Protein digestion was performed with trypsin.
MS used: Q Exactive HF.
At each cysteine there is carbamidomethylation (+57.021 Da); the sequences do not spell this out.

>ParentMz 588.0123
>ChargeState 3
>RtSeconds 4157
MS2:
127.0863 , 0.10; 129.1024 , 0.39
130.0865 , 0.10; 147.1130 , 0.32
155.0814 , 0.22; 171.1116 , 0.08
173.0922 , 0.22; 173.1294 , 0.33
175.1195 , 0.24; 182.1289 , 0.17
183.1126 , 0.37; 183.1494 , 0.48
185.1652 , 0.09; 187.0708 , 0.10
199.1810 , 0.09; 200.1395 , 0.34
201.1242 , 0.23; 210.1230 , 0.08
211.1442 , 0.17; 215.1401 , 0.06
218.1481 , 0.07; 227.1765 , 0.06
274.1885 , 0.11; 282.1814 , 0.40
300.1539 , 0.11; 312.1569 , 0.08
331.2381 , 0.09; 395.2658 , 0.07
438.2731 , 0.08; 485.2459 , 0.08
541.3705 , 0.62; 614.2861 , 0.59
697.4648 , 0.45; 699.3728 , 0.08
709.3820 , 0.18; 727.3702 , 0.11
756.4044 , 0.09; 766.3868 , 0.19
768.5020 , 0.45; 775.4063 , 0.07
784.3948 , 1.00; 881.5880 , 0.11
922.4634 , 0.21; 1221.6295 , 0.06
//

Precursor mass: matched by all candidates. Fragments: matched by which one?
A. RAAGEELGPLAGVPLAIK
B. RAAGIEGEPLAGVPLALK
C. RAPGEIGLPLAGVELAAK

Best fit: A

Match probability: 0.95
What each peak is: y1 147.1130 | y3 331.2381 | y5 541.3705 | y7 697.4648 | y8 768.5020 | y9 881.5880 | b5 485.2459 | b6 614.2861 | b7 727.3702 | b8 784.3948 | y1-H2O 129.1024 | y1-NH3 130.0865 | b8-H2O 766.3868 | a8 756.4044 | int. GP-CO 127.0863 | int. GP 155.0814 | int. LG 171.1116 | int. PL-CO 183.1494 | int. GE 187.0708 | int. PL 211.1442 | int. PLA 282.1814 | int. ELG 300.1539 | int. PLAI 395.2658 | int. PLAGV 438.2731